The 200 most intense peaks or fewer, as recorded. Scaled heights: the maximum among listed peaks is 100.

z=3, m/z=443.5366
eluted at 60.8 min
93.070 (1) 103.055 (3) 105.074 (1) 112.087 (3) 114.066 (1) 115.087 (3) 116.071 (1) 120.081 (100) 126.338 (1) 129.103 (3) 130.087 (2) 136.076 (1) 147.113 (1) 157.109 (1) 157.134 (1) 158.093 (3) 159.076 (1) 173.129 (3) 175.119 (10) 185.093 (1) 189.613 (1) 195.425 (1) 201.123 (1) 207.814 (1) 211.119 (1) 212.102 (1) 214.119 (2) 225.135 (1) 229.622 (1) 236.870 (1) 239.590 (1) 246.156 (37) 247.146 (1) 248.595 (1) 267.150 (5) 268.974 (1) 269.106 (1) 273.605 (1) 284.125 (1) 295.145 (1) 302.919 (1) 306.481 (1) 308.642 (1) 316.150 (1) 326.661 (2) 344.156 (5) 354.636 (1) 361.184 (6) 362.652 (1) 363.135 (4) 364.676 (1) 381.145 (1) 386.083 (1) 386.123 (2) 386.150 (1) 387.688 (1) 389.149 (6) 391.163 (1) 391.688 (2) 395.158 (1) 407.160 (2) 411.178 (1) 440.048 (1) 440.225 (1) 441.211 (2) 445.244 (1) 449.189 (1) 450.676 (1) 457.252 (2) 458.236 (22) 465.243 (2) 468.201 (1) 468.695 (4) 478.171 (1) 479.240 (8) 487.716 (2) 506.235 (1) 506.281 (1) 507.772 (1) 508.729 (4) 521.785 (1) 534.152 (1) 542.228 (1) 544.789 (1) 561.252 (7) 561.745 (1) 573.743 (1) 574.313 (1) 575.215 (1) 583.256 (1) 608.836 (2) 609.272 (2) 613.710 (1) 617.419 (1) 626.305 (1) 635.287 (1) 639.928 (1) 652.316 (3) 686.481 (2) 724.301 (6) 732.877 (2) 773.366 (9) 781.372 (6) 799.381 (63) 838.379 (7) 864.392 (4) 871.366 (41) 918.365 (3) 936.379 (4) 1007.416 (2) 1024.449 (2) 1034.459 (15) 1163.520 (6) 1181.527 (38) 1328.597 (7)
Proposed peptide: FFVNLPDPDAR + a calcium ion in place of two protons (+37.947 Da) (site open)
ID confidence: good, 90%
Peak assignments: 120.08 (immonium F), 871.37 (b7), 1181.53 (y10), 246.16 (y2), 458.24 (y4), 1034.46 (y9), 175.12 (y1), 1328.60 (prec), 361.18 (y3), 1163.52 (y10-18), 267.15 (a2), 344.16 (y3-17), 508.73 (y9-18^2+), 158.09 (y1-17), 918.37 (y8-17), 112.09 (immonium R-17), 214.12 (internal VN), 441.21 (y4-17), 411.18 (y7^2+), 468.20 (y8^2+), 534.15 (internal PD(+37.95)PDA), 354.64 (y6^2+), 440.23 (y4-18), 284.13 (internal PDA), 295.15 (b2), 157.11 (y1-18), 229.62 (y4^2+), 247.15 (internal FV)

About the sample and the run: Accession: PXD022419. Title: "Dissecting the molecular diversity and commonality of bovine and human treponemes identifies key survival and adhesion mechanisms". Sample details: organism: Treponema phagedenis; material: cell pellet. Peptides were generated by digestion with trypsin. Mass spectrometer: Q Exactive.